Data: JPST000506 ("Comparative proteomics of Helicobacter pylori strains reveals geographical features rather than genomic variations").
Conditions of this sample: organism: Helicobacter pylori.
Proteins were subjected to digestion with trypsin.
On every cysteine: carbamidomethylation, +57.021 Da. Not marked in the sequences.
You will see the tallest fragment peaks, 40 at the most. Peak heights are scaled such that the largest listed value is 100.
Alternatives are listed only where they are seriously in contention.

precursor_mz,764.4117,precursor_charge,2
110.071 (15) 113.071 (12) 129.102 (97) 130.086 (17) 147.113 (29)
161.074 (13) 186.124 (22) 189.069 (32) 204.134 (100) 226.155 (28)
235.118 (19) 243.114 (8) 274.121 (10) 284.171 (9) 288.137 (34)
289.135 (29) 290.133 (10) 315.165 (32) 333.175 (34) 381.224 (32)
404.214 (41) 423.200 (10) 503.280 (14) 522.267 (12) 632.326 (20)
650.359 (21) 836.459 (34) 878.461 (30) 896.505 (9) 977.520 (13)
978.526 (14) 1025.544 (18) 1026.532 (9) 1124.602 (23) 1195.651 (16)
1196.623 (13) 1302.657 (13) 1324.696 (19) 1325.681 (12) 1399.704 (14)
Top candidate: KPTSHVFVEVAEGK, probability 0.99
Calculated mass: 1526.8093 Da; Share of listed intensity explained: 71%; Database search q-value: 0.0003; Protein match: Large ribosomal subunit protein uL22 (rplV, P56047); Location: 93-106; Taxon: Helicobacter pylori; Neutral mass: 1526.809 Da; Order taken from the database: T3-H5, F7-V8
Marked peaks: 110.071 (H immonium) | 129.102 (y1-H2O) | 130.086 (y1-NH3) | 147.113 (y1) | 186.124 (y2-H2O) | 204.134 (y2) | 226.155 (b2) | 315.165 (y3-H2O) | 333.175 (y3) | 404.214 (y4) | 423.200 (int PTSH) | 503.280 (y5) | 522.267 (int PTSHV) | 632.326 (y6) | 650.359 (b6) | 878.461 (y8) | 896.505 (b8) | 977.520 (y9) | 978.526 (y9 13C) | 1025.544 (b9) | 1124.602 (b10) | 1195.651 (b11) | 1302.657 (y12) | 1324.696 (b12) | 1399.704 (y13)